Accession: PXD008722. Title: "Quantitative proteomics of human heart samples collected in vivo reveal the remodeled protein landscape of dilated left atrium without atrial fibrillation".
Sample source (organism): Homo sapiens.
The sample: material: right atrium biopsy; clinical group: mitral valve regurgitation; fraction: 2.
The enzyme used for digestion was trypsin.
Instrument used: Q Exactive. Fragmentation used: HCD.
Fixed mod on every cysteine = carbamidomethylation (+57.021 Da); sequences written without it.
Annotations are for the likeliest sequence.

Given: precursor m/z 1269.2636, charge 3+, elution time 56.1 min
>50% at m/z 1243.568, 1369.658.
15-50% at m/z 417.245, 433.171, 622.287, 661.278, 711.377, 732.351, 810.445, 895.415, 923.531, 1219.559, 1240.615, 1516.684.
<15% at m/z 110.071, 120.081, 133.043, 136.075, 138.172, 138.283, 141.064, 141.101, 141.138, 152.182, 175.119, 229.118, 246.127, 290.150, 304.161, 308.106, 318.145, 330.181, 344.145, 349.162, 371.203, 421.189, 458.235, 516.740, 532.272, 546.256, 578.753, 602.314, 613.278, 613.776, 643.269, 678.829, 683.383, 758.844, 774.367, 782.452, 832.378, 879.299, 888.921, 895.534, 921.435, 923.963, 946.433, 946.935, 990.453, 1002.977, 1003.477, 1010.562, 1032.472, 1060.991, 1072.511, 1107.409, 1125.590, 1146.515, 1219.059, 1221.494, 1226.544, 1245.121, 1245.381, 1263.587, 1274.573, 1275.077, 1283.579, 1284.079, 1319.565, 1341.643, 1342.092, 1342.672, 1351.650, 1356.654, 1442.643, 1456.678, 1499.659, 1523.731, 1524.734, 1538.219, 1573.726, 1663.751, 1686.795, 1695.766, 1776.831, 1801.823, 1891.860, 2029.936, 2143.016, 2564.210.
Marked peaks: 175.119 -> y1 | 304.161 -> y2 | 417.245 -> y3 | 532.272 -> y4 | 732.351 -> y6 | 895.415 -> y7 | 1032.472 -> y8 | 516.740 -> y8^2+ | 1146.515 -> y9 | 1243.568 -> y10 | 622.287 -> y10^2+ | 1356.654 -> y11 | 678.829 -> y11^2+ | 1516.684 -> y12 | 758.844 -> y12^2+ | 1663.751 -> y13 | 832.378 -> y13^2+ | 1776.831 -> y14 | 888.921 -> y14^2+ | 1891.860 -> y15 | 946.433 -> y15^2+ | 1002.977 -> y16^2+ | 1219.059 -> y20^2+ | 1283.579 -> y21^2+ | 371.203 -> b3 | 458.235 -> b4 | 711.377 -> b7 | 810.445 -> b8 | 923.531 -> b9 | 1010.562 -> b10 | 1125.590 -> b11 | 1240.615 -> b12 | 1369.658 -> b13 | 1523.731 -> b15 | 1686.795 -> b16 | 1801.823 -> b17 | 2029.936 -> b19 | 2143.016 -> b20 | 1226.544 -> y10-17 | 613.278 -> y10-18^2+ | 613.776 -> y10-17^2+ | 1499.659 -> y12-17 | 1274.573 -> y21-18^2+ | 1275.077 -> y21-17^2+ | 1351.650 -> b13-18 | 683.383 -> a7 | 782.452 -> a8 | 895.534 -> a9 | 1263.587 -> precursor-17^3+ | 229.118 -> internal DL | 308.106 -> internal FC | 318.145 -> internal PGY | 344.145 -> internal DLD | 349.162 -> internal PNH | 421.189 -> internal LFC | 433.171 -> internal PGYD | 546.256 -> internal PGYDL | 661.278 -> internal PGYDLD | 110.071 -> immonium H | 120.081 -> immonium F | 133.043 -> immonium C(cam) | 136.075 -> immonium Y | 946.935 -> y15^2+ isotope | 1003.477 -> y16^2+ isotope | 1219.559 -> y20^2+ isotope | 1284.079 -> y21^2+ isotope | 1524.734 -> b15 isotope
Possible peptides: {"(ac)-ATRSPGVVISDDEPGYDLDLFCIPNHYAEDLER": "confident"}
Chemical formula: C166H249N43O58S
Theoretical neutral mass: 3804.7577 Da
Error: +3.0 ppm
Matched intensity: 87%
From protein: Hypoxanthine-guanine phosphoribosyltransferase (HPRT1, P00492)
Protein positions: 2-34
Protein's organism: Homo sapiens
Observed mass: 3804.769 Da
Stretches of unproven order: A1-R3, P5-V7, P14-G15, A28-E29